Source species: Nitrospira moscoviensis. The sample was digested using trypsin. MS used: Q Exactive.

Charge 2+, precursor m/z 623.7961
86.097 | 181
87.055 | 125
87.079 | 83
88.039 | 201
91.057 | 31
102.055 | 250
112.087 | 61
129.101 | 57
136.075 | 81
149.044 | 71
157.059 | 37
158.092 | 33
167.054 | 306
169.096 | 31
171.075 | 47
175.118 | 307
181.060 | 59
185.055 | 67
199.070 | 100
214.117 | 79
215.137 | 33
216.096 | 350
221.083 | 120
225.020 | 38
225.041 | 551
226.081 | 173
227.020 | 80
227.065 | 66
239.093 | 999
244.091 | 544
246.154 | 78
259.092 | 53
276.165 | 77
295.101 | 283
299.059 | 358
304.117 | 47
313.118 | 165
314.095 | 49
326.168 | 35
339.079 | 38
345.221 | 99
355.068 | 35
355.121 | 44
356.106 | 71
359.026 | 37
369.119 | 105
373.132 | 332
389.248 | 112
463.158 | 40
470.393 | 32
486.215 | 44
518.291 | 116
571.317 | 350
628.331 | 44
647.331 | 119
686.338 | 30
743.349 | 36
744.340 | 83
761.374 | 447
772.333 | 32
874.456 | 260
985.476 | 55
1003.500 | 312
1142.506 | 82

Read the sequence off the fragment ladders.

The precursor at m/z 623.7961, charge 2+, has a neutral mass of 1245.578 Da.

Take water plus a proton (19.018) as the start and read the y series from the C-terminus:
y1 175.118: +156.100 = R
y2 276.165: +101.047 = T
y3 389.248: +113.083 = L/I
y4 518.291: +129.043 = E
y5 647.331: +129.040 = E
y6 761.374: +114.043 = N
y7 874.456: +113.082 = L/I
y8 1003.500: +129.044 = E
The whole peptide (MH+) lies 243.08 above the last y ion, matching a gap, perhaps D + Q, or E + N, or G + W

Take a proton (1.007) as the start and read the b series from the N-terminus:
b2 244.091: +243.084 = a gap, perhaps D + Q, or E + N, or G + W
b3 373.132: +129.041 = E
b4 486.215: +113.083 = L/I

Together the steps give <gap 243.084>ELNEELTR, with each open stretch written as its mass. Mass does not tell L from I, so L stands for either.

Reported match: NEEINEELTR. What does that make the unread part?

243.084 Da is NE, whose residues add up to 243.086.
Whole peptide: calculated 1245.584 Da, measured 1245.578.

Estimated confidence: 0.99
Marked peaks: 175.118 is y1 +R, 276.165 is y2 +T, 389.248 is y3 +L, 518.291 is y4 +E, 647.331 is y5 +E, 761.374 is y6 +N, 874.456 is y7 +I, 1003.500 is y8 +E, 244.091 is b2 +NE, 373.132 is b3 +E, 486.215 is b4 +I, 158.092 is y1-NH3, 744.340 is y6-NH3, 226.081 is b2-H2O, 227.065 is b2-NH3, 355.121 is b3-H2O, 356.106 is b3-NH3, 87.055 is a1, 216.096 is a2, 215.137 is int(LT), 259.092 is int(EE), 86.097 is imm(L/I), 102.055 is imm(E), 112.087 is imm(R-NH3)